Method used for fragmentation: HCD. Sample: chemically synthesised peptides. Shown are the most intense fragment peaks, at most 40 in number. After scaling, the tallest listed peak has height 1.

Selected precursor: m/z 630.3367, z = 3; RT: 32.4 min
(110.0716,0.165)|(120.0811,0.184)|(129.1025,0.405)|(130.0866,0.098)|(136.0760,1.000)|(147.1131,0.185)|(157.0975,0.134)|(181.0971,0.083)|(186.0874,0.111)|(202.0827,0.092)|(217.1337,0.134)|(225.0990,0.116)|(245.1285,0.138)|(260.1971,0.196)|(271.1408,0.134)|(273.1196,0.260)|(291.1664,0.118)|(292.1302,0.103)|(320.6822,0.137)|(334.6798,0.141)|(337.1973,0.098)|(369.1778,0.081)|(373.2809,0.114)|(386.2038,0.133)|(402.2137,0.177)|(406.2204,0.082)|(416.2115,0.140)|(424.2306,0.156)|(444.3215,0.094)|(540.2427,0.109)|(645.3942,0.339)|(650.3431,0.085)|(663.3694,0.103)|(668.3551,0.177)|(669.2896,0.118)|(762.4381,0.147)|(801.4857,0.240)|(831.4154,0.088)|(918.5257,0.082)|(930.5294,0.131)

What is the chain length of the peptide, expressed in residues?
The peptide has 17 residues.

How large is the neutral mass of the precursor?
Applying (m/z − 1.00728) × 3 yields 1887.988 Da.

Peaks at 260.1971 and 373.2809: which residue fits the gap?
They sit 113.0838 apart, and that matches leucine or isoleucine (L/I) (residue mass 113.0841).

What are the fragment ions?
y1 +K = 147.1131 | y2 +L = 260.1971 | y3 +L = 373.2809 | y4 +A = 444.3215 | y6 +SN = 645.3942 | y8 +GV = 801.4857 | y9 +E = 930.5294 | b3 +KAH = 337.1973 | b4 +S = 424.2306 | b6 +PF = 668.3551 | b6++ = 334.6798 | b7 +Y = 831.4154 | b7++ = 416.2115 | y1-H2O = 129.1025 | y1-NH3 = 130.0866 | b4-H2O = 406.2204 | b6-H2O = 650.3431 | internal-GV = 157.0975 | internal-NA = 186.0874 | internal-SN = 202.0827 | internal-PF-CO = 217.1337 | internal-HS = 225.0990 | internal-PF = 245.1285 | internal-SNA = 273.1196 | internal-YQ = 292.1302 | internal-SNAL = 386.2038 | imm. H = 110.0716 | imm. F = 120.0811 | imm. Y = 136.0760

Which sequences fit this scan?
{"KAHSPFYQEGVSNALLK": 0.99}

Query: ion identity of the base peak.
The peak at m/z 136.0760 is assigned to imm. Y, which represents the immonium ion of tyrosine.